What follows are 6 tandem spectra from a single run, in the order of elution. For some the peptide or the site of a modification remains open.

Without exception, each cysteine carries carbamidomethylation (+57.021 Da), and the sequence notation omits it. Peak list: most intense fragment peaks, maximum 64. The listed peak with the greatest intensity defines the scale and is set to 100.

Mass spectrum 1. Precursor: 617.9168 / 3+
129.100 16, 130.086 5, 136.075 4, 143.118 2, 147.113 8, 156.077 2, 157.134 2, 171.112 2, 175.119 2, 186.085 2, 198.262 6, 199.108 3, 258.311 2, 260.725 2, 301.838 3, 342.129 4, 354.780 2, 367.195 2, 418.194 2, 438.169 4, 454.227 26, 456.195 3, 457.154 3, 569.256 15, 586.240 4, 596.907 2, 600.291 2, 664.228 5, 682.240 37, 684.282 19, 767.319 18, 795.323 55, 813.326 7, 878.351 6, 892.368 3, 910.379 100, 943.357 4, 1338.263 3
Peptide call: AGGHDEDLM(+15.99)PEDN(+0.98)SGYK
Est. probability: 99%
Mods: oxidation on M9 and deamidation on N13
Formula: C75H110N20O33S
Calculated monoisotopic mass: 1850.7265 Da
Backbone bonds with an ion: 11 of 16
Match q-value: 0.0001
Peak labels:
129.100 16 (?), 130.086 5 (y1-NH3), 136.075 4 (imm. Y), 143.118 2 (?), 147.113 8 (y1), 156.077 2 (?), 157.134 2 (?), 171.112 2 (?), 175.119 2 (?), 186.085 2 (b3), 198.262 6 (?), 199.108 3 (?), 258.311 2 (?), 260.725 2 (?), 301.838 3 (?), 342.129 4 (internal PED), 354.780 2 (?), 367.195 2 (y3), 418.194 2 (?), 438.169 4 (b5), 454.227 26 (y4), 456.195 3 (?), 457.154 3 (internal PEDN(+0.98)), 569.256 15 (y5), 586.240 4 (?), 596.907 2 (?), 600.291 2 (?), 664.228 5 (b7-H2O), 682.240 37 (b7), 684.282 19 (y6), 767.319 18 (?), 795.323 55 (b8), 813.326 7 (y7), 878.351 6 (?), 892.368 3 (y8-H2O), 910.379 100 (y8), 943.357 4 (?), 1338.263 3 (?)

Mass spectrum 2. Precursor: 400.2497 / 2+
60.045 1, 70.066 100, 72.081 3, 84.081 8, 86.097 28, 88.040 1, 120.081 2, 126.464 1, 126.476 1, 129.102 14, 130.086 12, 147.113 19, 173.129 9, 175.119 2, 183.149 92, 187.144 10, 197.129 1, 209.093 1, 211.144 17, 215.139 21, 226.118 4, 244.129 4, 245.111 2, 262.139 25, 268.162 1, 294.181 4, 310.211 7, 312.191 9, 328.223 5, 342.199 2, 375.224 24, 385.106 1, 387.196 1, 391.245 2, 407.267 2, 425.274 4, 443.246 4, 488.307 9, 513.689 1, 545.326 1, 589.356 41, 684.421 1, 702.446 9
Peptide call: PITLLDK
Est. probability: 99%
Mods: none
Formula: C37H66N8O11
Calculated monoisotopic mass: 798.4851 Da
Backbone bonds with an ion: 6 of 6
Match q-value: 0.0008
Peak labels:
60.045 1 (?), 70.066 100 (imm. P), 72.081 3 (?), 84.081 8 (imm. K-NH3), 86.097 28 (imm. L/I), 88.040 1 (imm. D), 120.081 2 (?), 126.464 1 (?), 126.476 1 (?), 129.102 14 (y1-H2O), 130.086 12 (y1-NH3), 147.113 19 (y1), 173.129 9 (?), 175.119 2 (?), 183.149 92 (a2), 187.144 10 (internal IT-CO), 197.129 1 (internal IT-H2O), 209.093 1 (?), 211.144 17 (b2), 215.139 21 (internal IT), 226.118 4 (?), 244.129 4 (y2-H2O), 245.111 2 (y2-NH3), 262.139 25 (y2), 268.162 1 (?), 294.181 4 (b3-H2O), 310.211 7 (internal ITL-H2O), 312.191 9 (b3), 328.223 5 (internal ITL), 342.199 2 (?), 375.224 24 (y3), 385.106 1 (?), 387.196 1 (?), 391.245 2 (p-H2O^2+), 407.267 2 (b4-H2O), 425.274 4 (b4), 443.246 4 (internal TLLD), 488.307 9 (y4), 513.689 1 (?), 545.326 1 (?), 589.356 41 (y5), 684.421 1 (?), 702.446 9 (y6)

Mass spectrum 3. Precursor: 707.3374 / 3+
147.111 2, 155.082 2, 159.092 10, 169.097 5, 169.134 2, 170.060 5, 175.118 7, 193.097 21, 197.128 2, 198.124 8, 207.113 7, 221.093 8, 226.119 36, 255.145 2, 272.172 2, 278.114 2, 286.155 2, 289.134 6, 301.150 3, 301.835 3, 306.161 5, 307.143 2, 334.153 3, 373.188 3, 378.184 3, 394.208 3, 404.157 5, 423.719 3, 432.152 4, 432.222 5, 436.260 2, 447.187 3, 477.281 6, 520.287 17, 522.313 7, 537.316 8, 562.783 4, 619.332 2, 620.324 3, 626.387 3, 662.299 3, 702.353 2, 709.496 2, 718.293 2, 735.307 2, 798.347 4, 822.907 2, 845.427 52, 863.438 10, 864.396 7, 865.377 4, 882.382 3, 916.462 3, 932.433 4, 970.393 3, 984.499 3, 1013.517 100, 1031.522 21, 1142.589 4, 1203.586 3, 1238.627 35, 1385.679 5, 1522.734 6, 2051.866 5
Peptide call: unidentified

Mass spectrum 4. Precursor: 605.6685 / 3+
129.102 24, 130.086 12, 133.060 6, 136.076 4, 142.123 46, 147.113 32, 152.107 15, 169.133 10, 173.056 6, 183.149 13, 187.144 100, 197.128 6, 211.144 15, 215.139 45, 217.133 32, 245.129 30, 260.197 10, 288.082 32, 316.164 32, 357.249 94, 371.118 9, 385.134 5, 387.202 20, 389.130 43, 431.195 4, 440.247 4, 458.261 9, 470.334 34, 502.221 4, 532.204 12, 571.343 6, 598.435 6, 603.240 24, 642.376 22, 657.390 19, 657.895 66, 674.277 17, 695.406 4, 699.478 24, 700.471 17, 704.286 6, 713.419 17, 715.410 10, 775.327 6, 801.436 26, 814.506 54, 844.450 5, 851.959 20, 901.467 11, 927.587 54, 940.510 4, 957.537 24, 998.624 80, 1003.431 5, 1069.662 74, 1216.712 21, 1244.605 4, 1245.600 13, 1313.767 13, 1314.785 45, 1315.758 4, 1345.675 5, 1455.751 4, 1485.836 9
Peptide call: ITN(+0.98)GDPFAALDTKLPLK
Est. probability: 90%
Mods: deamidation on N3
Formula: C83H135N19O26
Calculated monoisotopic mass: 1813.9826 Da
Backbone bonds with an ion: 14 of 16
Peak labels:
129.102 24 (y1-H2O), 130.086 12 (y1-NH3), 133.060 6 (?), 136.076 4 (?), 142.123 46 (?), 147.113 32 (y1), 152.107 15 (?), 169.133 10 (?), 173.056 6 (internal N(+0.98)G), 183.149 13 (internal LP-CO), 187.144 100 (a2), 197.128 6 (b2-H2O), 211.144 15 (internal LP), 215.139 45 (b2), 217.133 32 (internal PF-CO), 245.129 30 (internal PF), 260.197 10 (y2), 288.082 32 (internal N(+0.98)GD), 316.164 32 (internal PFA), 357.249 94 (y3), 371.118 9 (?), 385.134 5 (internal N(+0.98)GDP), 387.202 20 (internal PFAA), 389.130 43 (internal TN(+0.98)GD), 431.195 4 (internal DPFA), 440.247 4 (?), 458.261 9 (internal LDTK), 470.334 34 (y4), 502.221 4 (b5), 532.204 12 (?), 571.343 6 (?), 598.435 6 (y5), 603.240 24 (?), 642.376 22 (?), 657.390 19 (y12^2+), 657.895 66 (?), 674.277 17 (?), 695.406 4 (?), 699.478 24 (y6), 700.471 17 (?), 704.286 6 (?), 713.419 17 (?), 715.410 10 (?), 775.327 6 (?), 801.436 26 (?), 814.506 54 (y7), 844.450 5 (?), 851.959 20 (?), 901.467 11 (?), 927.587 54 (y8), 940.510 4 (?), 957.537 24 (?), 998.624 80 (y9), 1003.431 5 (?), 1069.662 74 (y10), 1216.712 21 (y11), 1244.605 4 (?), 1245.600 13 (?), 1313.767 13 (y12), 1314.785 45 (?), 1315.758 4 (?), 1345.675 5 (b13), 1455.751 4 (?), 1485.836 9 (y14)

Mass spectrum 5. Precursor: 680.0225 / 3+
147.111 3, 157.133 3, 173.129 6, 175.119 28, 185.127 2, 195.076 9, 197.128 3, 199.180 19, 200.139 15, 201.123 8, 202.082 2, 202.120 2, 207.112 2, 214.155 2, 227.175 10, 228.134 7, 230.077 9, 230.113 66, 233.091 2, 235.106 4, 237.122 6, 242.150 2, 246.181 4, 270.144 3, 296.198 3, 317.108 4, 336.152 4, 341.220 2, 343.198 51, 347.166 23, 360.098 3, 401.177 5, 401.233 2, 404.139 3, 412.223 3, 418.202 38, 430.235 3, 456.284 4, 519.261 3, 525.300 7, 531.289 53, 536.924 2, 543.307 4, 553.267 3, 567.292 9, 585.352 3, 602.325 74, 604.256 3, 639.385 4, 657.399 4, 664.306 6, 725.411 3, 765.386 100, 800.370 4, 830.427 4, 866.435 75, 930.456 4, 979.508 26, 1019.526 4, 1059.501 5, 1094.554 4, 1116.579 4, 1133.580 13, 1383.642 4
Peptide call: TQLISLSSNN(+0.98)LTYALAGDR
Est. probability: 75%
Could also be: TQLISLSSN(+0.98)NLTYALAGDR [10%]
Peak labels under the best match:
147.111 3 (?), 157.133 3 (internal AL-CO), 173.129 6 (internal IS-CO), 175.119 28 (y1), 185.127 2 (internal AL), 195.076 9 (?), 197.128 3 (?), 199.180 19 (internal LI-CO), 200.139 15 (?), 201.123 8 (internal IS), 202.082 2 (internal SN), 202.120 2 (a2), 207.112 2 (internal YA-CO), 214.155 2 (internal QL-CO), 227.175 10 (internal LI), 228.134 7 (?), 230.077 9 (internal NN(+0.98)), 230.113 66 (b2), 233.091 2 (?), 235.106 4 (internal YA), 237.122 6 (?), 242.150 2 (internal QL), 246.181 4 (?), 270.144 3 (?), 296.198 3 (?), 317.108 4 (internal SNN(+0.98)), 336.152 4 (internal TYA), 341.220 2 (?), 343.198 51 (b3), 347.166 23 (y3), 360.098 3 (?), 401.177 5 (y4-NH3), 401.233 2 (?), 404.139 3 (internal SSNN(+0.98)), 412.223 3 (?), 418.202 38 (y4), 430.235 3 (?), 456.284 4 (b4), 519.261 3 (?), 525.300 7 (b5-H2O), 531.289 53 (y5), 536.924 2 (?), 543.307 4 (b5), 553.267 3 (?), 567.292 9 (?), 585.352 3 (?), 602.325 74 (y6), 604.256 3 (?), 639.385 4 (?), 657.399 4 (?), 664.306 6 (?), 725.411 3 (b7-H2O), 765.386 100 (y7), 800.370 4 (?), 830.427 4 (?), 866.435 75 (y8), 930.456 4 (?), 979.508 26 (y9), 1019.526 4 (p^2+), 1059.501 5 (?), 1094.554 4 (y10), 1116.579 4 (?), 1133.580 13 (?), 1383.642 4 (?)

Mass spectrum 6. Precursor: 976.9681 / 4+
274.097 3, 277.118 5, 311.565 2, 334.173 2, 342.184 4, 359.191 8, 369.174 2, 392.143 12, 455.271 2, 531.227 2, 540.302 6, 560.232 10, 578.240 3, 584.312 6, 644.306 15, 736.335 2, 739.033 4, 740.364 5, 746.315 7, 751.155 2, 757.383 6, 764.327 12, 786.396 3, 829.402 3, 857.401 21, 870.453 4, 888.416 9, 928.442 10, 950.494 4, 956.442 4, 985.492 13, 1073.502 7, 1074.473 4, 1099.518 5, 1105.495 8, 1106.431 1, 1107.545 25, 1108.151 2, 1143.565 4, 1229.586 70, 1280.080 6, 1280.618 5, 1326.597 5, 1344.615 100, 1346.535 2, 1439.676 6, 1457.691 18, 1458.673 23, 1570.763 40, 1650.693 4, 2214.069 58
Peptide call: SVFEDWPLMLESGEAPSMTNILIN(+0.98)GVGQFGSHTPDK
Est. probability: 90%
Mods: deamidation on N24
Formula: C173H262N42O57S2
Calculated monoisotopic mass: 3903.8335 Da
Backbone bonds with an ion: 12 of 35
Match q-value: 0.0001
Peak labels:
274.097 3 (?), 277.118 5 (internal FE), 311.565 2 (?), 334.173 2 (b3), 342.184 4 (internal PLM), 359.191 8 (y3), 369.174 2 (?), 392.143 12 (internal FED), 455.271 2 (?), 531.227 2 (?), 540.302 6 (?), 560.232 10 (b5-H2O), 578.240 3 (b5), 584.312 6 (internal PLMLE), 644.306 15 (internal PSMTNI), 736.335 2 (?), 739.033 4 (?), 740.364 5 (?), 746.315 7 (b6-H2O), 751.155 2 (?), 757.383 6 (?), 764.327 12 (b6), 786.396 3 (?), 829.402 3 (?), 857.401 21 (?), 870.453 4 (?), 888.416 9 (y8), 928.442 10 (?), 950.494 4 (?), 956.442 4 (b8-H2O), 985.492 13 (?), 1073.502 7 (y10), 1074.473 4 (?), 1099.518 5 (?), 1105.495 8 (b9), 1106.431 1 (?), 1107.545 25 (y21^2+), 1108.151 2 (?), 1143.565 4 (?), 1229.586 70 (y12), 1280.080 6 (?), 1280.618 5 (?), 1326.597 5 (y13-H2O), 1344.615 100 (y13), 1346.535 2 (?), 1439.676 6 (y14-H2O), 1457.691 18 (y14), 1458.673 23 (?), 1570.763 40 (y15), 1650.693 4 (?), 2214.069 58 (y21)

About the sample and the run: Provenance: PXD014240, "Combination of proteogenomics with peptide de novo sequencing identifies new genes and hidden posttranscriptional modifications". The biological material was derived from Sordaria macrospora. Sample conditions: strain: R19027 (wild type); genotype: wild type; genome: PRJNA391581; material: mycelium; time: 7 days; medium: BMM liquid medium; method: trypsin digestion, pH 8. Proteins were cut into peptides with trypsin.